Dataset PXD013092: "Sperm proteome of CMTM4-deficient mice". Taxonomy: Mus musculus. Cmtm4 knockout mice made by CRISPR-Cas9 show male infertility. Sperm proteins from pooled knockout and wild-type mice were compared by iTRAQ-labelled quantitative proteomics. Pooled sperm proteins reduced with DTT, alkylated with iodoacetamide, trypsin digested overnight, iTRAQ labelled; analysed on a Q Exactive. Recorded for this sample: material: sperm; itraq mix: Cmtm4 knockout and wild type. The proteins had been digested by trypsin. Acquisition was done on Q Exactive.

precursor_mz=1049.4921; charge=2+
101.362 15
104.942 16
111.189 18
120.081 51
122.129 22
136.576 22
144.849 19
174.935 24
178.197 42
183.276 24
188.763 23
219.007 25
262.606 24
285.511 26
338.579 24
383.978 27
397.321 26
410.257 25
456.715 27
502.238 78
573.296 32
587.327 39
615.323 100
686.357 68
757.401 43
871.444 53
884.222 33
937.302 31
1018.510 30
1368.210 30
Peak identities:
mz,ion
502.238,b3 +(+144.10)-NEN
615.323,b4 +L
686.357,b5 +A
757.401,b6 +A
871.444,b7 +N
1018.510,b8 +F
587.327,a4
120.081,imm(F)
Call: (+144.10)-NENLAANFLLSQNFDDE - probable, 90%
Modifications: an iTRAQ 4-plex tag on the N-terminus | Matched intensity: 45% | Protein's organism: Mus musculus | Measured neutral mass: 2096.970 Da